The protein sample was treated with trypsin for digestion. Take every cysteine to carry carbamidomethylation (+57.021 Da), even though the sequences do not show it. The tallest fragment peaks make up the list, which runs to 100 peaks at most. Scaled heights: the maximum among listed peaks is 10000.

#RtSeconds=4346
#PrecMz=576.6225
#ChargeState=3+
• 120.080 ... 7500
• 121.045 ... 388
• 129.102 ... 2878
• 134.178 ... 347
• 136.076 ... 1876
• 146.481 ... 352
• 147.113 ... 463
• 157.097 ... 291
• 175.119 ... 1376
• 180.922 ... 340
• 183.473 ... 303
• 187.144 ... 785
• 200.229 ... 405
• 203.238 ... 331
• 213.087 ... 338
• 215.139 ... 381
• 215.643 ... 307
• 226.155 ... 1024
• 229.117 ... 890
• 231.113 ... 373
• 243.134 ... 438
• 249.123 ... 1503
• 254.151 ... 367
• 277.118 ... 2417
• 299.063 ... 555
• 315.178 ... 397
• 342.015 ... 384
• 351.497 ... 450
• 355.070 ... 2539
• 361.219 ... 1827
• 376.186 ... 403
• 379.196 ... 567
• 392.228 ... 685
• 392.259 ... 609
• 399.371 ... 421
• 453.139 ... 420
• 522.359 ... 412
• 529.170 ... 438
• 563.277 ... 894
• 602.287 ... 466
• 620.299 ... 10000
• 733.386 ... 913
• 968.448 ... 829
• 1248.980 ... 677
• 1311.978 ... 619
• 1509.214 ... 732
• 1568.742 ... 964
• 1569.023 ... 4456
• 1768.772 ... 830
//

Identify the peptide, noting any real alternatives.
FEVELFETLGSDVSR [secure, 99%]

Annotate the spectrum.
175.119 [y1 +R], 361.219 [y3 +VS], 563.277 [y5 +SD], 620.299 [y6 +G], 733.386 [y7 +L], 277.118 [b2 +FE], 376.186 [b3 +V], 602.287 [y6-H2O], 249.123 [a2], 187.144 [internal TL-CO], 215.139 [internal TL], 229.117 [internal EV], 243.134 [internal EL], 120.080 [imm. F]